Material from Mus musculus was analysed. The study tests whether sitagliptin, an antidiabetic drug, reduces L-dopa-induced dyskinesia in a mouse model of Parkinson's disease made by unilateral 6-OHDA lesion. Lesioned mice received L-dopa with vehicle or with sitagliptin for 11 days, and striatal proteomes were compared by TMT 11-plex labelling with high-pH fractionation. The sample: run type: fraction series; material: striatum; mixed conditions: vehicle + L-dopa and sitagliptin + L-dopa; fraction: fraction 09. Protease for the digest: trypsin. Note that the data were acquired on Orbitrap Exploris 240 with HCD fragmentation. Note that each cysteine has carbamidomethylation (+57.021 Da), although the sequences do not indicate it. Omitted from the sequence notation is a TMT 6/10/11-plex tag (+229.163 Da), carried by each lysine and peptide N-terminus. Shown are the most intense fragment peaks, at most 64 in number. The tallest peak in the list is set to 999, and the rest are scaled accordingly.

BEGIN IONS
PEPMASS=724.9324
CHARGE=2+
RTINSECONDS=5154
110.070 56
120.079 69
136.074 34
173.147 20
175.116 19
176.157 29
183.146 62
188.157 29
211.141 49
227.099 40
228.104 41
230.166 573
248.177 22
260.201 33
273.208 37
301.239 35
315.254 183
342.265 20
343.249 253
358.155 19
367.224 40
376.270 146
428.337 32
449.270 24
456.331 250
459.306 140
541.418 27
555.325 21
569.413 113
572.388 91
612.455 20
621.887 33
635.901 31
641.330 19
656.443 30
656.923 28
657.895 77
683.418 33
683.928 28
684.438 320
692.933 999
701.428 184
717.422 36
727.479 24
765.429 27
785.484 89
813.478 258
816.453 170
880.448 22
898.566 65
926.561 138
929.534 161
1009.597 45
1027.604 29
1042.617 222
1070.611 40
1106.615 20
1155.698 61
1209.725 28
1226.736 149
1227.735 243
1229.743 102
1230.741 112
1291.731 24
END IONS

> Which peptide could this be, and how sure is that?
ILLDELM[Oxidation]K
Conf.: 99%
Could also be: -

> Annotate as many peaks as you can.
230.166 tag ion, 315.254 a1+, 343.249 b1+, 358.155 LDE internal, 376.270 y1+, 428.337 a2+, 456.331 b2+, 459.306 y2-CH4SO+, 541.418 a3+, 569.413 b3+, 572.388 y3-CH4SO+, 656.443 a4+, 684.438 b4+, 692.933 prec-CH4SO++, 701.428 y4-CH4SO+, 765.429 y4+, 785.484 a5+, 813.478 b5+, 816.453 y5-CH4SO+, 880.448 y5+, 898.566 a6+, 926.561 b6+, 929.534 y6-CH4SO+, 1009.597 b7-CH4SO+, 1042.617 y7-CH4SO+, 1106.615 y7+

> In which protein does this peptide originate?
Leucine-rich repeat serine/threonine-protein kinase 2 (Lrrk2, Q5S006), residues 1825 to 1832.

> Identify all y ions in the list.
y1, y4, y5 and y7.

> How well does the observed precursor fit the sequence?
Against the calculated m/z of 724.9436, the error is -15.4 ppm.

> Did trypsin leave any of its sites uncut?
None present.